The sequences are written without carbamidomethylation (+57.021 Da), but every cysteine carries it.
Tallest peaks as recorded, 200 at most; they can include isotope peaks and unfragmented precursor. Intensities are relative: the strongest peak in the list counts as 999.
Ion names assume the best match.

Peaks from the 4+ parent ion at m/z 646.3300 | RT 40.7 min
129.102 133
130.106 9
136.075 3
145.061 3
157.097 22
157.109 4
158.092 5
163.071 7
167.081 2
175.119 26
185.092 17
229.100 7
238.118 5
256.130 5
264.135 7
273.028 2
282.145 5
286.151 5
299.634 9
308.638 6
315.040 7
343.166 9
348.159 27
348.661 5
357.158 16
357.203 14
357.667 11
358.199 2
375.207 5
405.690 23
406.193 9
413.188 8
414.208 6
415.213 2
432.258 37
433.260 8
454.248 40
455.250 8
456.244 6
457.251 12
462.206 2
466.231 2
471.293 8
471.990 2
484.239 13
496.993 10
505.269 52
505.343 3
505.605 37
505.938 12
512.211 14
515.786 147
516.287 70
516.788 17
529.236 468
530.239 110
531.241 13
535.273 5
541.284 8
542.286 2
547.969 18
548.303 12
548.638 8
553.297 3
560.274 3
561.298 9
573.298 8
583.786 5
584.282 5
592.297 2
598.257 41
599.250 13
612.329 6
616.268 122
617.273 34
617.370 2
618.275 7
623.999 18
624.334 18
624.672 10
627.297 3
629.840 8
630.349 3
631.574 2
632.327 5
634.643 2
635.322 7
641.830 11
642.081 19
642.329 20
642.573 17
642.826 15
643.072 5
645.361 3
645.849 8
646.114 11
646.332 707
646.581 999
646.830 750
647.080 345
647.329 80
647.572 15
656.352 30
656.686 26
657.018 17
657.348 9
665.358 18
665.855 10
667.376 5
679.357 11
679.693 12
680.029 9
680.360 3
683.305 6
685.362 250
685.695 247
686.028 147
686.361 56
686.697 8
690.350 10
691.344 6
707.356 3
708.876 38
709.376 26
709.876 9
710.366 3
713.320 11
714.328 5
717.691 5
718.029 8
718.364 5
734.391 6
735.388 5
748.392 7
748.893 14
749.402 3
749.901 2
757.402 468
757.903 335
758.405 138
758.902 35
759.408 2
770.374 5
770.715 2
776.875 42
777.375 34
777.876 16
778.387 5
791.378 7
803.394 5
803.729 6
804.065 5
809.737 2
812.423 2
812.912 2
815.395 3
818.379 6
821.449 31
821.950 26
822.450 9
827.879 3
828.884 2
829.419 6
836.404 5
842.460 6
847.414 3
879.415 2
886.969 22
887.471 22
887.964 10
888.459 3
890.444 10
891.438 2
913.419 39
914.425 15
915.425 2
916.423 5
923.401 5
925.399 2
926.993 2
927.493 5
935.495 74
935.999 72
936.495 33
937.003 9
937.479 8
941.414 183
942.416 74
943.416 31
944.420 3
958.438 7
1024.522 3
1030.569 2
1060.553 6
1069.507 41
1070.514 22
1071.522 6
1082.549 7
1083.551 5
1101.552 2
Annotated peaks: 175.119 = y1, 432.258 = y4, 561.298 = y5, 1030.569 = y9, 515.786 = y9(2+), 573.298 = y10(2+), 629.840 = y11(2+), 665.358 = y12(2+), 708.876 = y13(2+), 757.402 = y14(2+), 505.269 = y14(3+), 821.449 = y15(2+), 547.969 = y15(3+), 886.969 = y16(2+), 935.495 = y17(2+), 623.999 = y17(3+), 656.352 = y18(3+), 685.362 = y19(3+), 286.151 = b2, 414.208 = b3, 529.236 = b4, 616.268 = b5, 308.638 = b5(2+), 713.320 = b6, 405.690 = b7(2+), 941.414 = b8, 1069.507 = b9, 583.786 = b10(2+), 627.297 = b11(2+), 776.875 = b14(2+), 717.691 = b19(3+), 770.374 = b21(3+), 803.394 = b22(3+), 157.109 = y1-18, 158.092 = y1-17, 829.419 = y7-17, 748.392 = y14-18(2+), 748.893 = y14-17(2+), 512.211 = b4-17, 598.257 = b5-18, 299.634 = b5-18(2+), 348.159 = b6-18(2+), 923.401 = b8-18, 462.206 = b8-18(2+), 913.419 = a8, 641.830 = precursor-18(4+), 646.332 = precursor(4+), 129.102 = internal GV-28, 157.097 = internal GV, 167.081 = internal SP-18, 185.092 = internal SP, 229.100 = internal PM, 238.118 = internal PSA-18, 256.130 = internal PSA, 264.135 = internal SPP-18, 282.145 = internal SPP, 413.188 = internal SPPM, 454.248 = internal PPMK, 484.239 = internal PSALD, 541.284 = internal PMKPS, 130.106 = internal GV-28+i, 348.661 = b6-18(2+)+i, 406.193 = b7(2+)+i, 415.213 = b3+i, 433.260 = y4+i, 455.250 = internal PPMK+i, 505.605 = y14(3+)+i, 505.938 = y14(3+)+2i, 516.287 = y9(2+)+i, 516.788 = y9(2+)+2i, 530.239 = b4+i, 531.241 = b4+2i, 542.286 = internal PMKPS+i, 548.303 = y15(3+)+i, 548.638 = y15(3+)+2i, 584.282 = b10(2+)+i, 617.273 = b5+i, 618.275 = b5+2i, 624.334 = y17(3+)+i, 624.672 = y17(3+)+2i, 642.081 = precursor-18(4+)+i, 642.329 = precursor-18(4+)+2i, 646.581 = precursor(4+)+i, 646.830 = precursor(4+)+2i, 647.080 = precursor(4+)+3i, 656.686 = y18(3+)+i, 657.018 = y18(3+)+2i, 657.348 = y18(3+)+3i, 665.855 = y12(2+)+i, 685.695 = y19(3+)+i, 686.028 = y19(3+)+2i, 686.361 = y19(3+)+3i, 709.376 = y13(2+)+i, 709.876 = y13(2+)+2i, 714.328 = b6+i, 718.029 = b19(3+)+i, 718.364 = b19(3+)+2i, 749.402 = y14-17(2+)+i, 749.901 = y14-17(2+)+2i, 757.903 = y14(2+)+i, 758.405 = y14(2+)+2i, 758.902 = y14(2+)+3i, 770.715 = b21(3+)+i, 777.375 = b14(2+)+i, 777.876 = b14(2+)+2i, 803.729 = b22(3+)+i, 804.065 = b22(3+)+2i, 821.950 = y15(2+)+i, 822.450 = y15(2+)+2i, 887.471 = y16(2+)+i, 914.425 = a8+i, 915.425 = a8+2i, 935.999 = y17(2+)+i, 936.495 = y17(2+)+2i, 937.003 = y17(2+)+3i, 942.416 = b8+i, 943.416 = b8+2i, 944.420 = b8+3i, 1070.514 = b9+i, 1071.522 = b9+2i
Interpretation: REQDSPPMKPSALDAIREETGVR
Estimated confidence: 99%
Theoretical neutral mass: 2581.2918 Da; Precursor mass error: -0.4 ppm; Explained intensity: 93%; Species: Homo sapiens; Precursor neutral mass: 2581.291 Da

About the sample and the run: The sample is from Homo sapiens. The proteins had been digested by trypsin. Note that fragmentation was by HCD.